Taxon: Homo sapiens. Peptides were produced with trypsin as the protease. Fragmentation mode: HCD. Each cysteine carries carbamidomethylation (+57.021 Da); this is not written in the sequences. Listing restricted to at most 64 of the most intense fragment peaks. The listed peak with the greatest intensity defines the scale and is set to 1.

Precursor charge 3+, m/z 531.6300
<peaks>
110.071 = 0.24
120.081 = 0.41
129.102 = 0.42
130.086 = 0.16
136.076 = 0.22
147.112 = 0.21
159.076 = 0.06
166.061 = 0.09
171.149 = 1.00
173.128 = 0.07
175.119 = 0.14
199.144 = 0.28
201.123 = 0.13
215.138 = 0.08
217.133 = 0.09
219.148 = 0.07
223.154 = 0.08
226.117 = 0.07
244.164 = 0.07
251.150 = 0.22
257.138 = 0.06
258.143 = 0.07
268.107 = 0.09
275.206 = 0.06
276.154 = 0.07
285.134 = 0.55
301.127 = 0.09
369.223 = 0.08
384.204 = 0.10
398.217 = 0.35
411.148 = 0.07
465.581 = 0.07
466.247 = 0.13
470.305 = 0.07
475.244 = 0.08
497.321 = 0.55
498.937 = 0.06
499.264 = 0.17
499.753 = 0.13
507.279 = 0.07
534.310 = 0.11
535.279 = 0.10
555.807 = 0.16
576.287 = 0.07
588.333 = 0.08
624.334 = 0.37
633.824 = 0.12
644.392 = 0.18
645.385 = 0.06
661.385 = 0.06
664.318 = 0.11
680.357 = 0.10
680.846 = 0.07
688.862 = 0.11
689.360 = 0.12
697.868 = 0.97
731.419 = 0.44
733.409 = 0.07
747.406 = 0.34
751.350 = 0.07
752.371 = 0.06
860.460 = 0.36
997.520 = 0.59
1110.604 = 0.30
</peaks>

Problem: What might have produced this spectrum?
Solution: VVFHLHESFPRPK
Match probability: 99%

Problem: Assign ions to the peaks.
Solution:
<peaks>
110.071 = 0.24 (H immonium)
120.081 = 0.41 (F immonium)
129.102 = 0.42 (y1-H2O)
130.086 = 0.16 (y1-NH3)
136.076 = 0.22 (?)
147.112 = 0.21 (y1)
159.076 = 0.06 (?)
166.061 = 0.09 (?)
171.149 = 1.00 (a2)
173.128 = 0.07 (?)
175.119 = 0.14 (?)
199.144 = 0.28 (b2)
201.123 = 0.13 (?)
215.138 = 0.08 (?)
217.133 = 0.09 (?)
219.148 = 0.07 (?)
223.154 = 0.08 (internal HL-CO)
226.117 = 0.07 (?)
244.164 = 0.07 (y2)
251.150 = 0.22 (internal HL)
257.138 = 0.06 (internal FH-CO)
258.143 = 0.07 (?)
268.107 = 0.09 (?)
275.206 = 0.06 (?)
276.154 = 0.07 (?)
285.134 = 0.55 (internal FH)
301.127 = 0.09 (?)
369.223 = 0.08 (?)
384.204 = 0.10 (internal VFH)
398.217 = 0.35 (internal FHL)
411.148 = 0.07 (?)
465.581 = 0.07 (y11(3+))
466.247 = 0.13 (b8-H2O(2+))
470.305 = 0.07 (?)
475.244 = 0.08 (b8(2+))
497.321 = 0.55 (y4)
498.937 = 0.06 (?)
499.264 = 0.17 (y8(2+))
499.753 = 0.13 (?)
507.279 = 0.07 (?)
534.310 = 0.11 (?)
535.279 = 0.10 (internal FHLH)
555.807 = 0.16 (y9(2+))
576.287 = 0.07 (?)
588.333 = 0.08 (?)
624.334 = 0.37 (y10(2+))
633.824 = 0.12 (?)
644.392 = 0.18 (y5)
645.385 = 0.06 (?)
661.385 = 0.06 (?)
664.318 = 0.11 (?)
680.357 = 0.10 (?)
680.846 = 0.07 (?)
688.862 = 0.11 (y11-H2O(2+))
689.360 = 0.12 (y11-NH3(2+))
697.868 = 0.97 (y11(2+))
731.419 = 0.44 (y6)
733.409 = 0.07 (b6)
747.406 = 0.34 (y12(2+))
751.350 = 0.07 (?)
752.371 = 0.06 (?)
860.460 = 0.36 (y7)
997.520 = 0.59 (y8)
1110.604 = 0.30 (y9)
</peaks>